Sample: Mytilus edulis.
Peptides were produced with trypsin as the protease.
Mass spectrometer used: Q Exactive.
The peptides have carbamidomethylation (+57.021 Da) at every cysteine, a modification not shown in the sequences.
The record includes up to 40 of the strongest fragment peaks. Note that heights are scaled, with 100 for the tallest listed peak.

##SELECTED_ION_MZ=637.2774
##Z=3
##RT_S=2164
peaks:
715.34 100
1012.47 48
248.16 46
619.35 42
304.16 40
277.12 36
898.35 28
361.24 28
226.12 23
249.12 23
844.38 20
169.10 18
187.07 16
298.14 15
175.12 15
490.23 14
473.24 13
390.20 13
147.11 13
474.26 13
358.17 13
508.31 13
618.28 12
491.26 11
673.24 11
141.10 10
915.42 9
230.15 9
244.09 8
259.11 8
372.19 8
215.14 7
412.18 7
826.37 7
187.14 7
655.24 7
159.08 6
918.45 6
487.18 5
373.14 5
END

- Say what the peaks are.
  {"int(PA-CO)": 141.10, "a_2": 159.08, "int(PA)": 169.10, "y_1": 175.12, "b_2": 187.07, "int(PQ)": 226.12, "b_3": 244.09, "int(PAE)": 298.14, "y_2": 304.16, "y_6(2+)": 358.17, "b_4": 373.14, "int(PQAD)": 412.18, "y_4": 490.23, "y_5": 618.28, "b_7": 673.24, "y_6": 715.34, "y_7-H2O": 826.37, "y_7": 844.38, "b_9": 898.35, "y_8": 915.42, "y_9": 1012.47}

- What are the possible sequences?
  GEGEGQDPQPAEPQADER (prob. 99%)

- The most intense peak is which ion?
  Ion y_6 is the peak at m/z 715.34: the last 6 residues (PQADER), charge 1+.

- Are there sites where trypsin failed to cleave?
  None present.